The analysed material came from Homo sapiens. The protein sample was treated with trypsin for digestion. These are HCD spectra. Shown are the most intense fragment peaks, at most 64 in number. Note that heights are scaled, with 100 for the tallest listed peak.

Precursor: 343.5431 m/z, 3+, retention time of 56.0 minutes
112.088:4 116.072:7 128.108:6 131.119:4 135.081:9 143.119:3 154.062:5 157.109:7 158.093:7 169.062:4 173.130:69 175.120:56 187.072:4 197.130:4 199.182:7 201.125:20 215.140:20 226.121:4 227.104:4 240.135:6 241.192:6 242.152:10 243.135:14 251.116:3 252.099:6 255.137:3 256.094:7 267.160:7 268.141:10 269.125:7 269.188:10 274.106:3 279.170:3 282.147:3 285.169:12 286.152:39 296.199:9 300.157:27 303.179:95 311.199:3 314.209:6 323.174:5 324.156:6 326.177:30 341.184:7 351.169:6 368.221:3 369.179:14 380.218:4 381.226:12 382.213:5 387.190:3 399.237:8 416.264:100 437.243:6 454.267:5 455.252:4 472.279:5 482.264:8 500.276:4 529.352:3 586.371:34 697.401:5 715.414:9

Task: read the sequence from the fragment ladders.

Since the precursor at m/z 343.5431 has charge 3+, its neutral mass is 1027.607 Da.

y series (read from the C-terminus; start 19.018, water plus a proton):
y1 175.120: +156.102 = R
y2 303.179: +128.059 = Q
y3 416.264: +113.085 = L/I
y4 529.352: +113.088 = L/I
y5 586.371: +57.019 = G
y6 715.414: +129.043 = E
Last y ion to whole peptide (MH+): 313.20 = unidentified residues

The b-ion series, read from the N-terminus, with a start of 1.007 (one proton):
b2 201.125: +200.118 = a gap that fits L/I + S, or T + V (order open)
b3 314.209: +113.084 = L/I
b? 500.276: +186.067 = a gap that fits W, or A + D, or E + G (order open)

Result: <200.118>LEGLLQR, incomplete where a mass is shown. Each L may be isoleucine.

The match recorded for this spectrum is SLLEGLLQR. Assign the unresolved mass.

The gap of 200.118 is SL, calculated 200.116.
Total: 1027.603 Da calculated, 1027.607 Da from the precursor.

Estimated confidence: secure, 99%
Ion assignments: imm. R-NH3 (112.088) | y1-H2O (157.109) | y1-NH3 (158.093) | int EG-H2O (169.062) | a2 (173.130) | y1 (175.120) | int EG (187.072) | b2 (201.125) | int LE-CO (215.140) | int LQ (242.152) | int LE (243.135) | int LEG-H2O (282.147) | y2-H2O (285.169) | y2-NH3 (286.152) | b3-H2O (296.199) | int LEG (300.157) | y2 (303.179) | b3 (314.209) | y3-NH3 (399.237) | y3 (416.264) | a5 (472.279) | b5-H2O (482.264) | b5 (500.276) | y4 (529.352) | y5 (586.371) | y6-H2O (697.401) | y6 (715.414)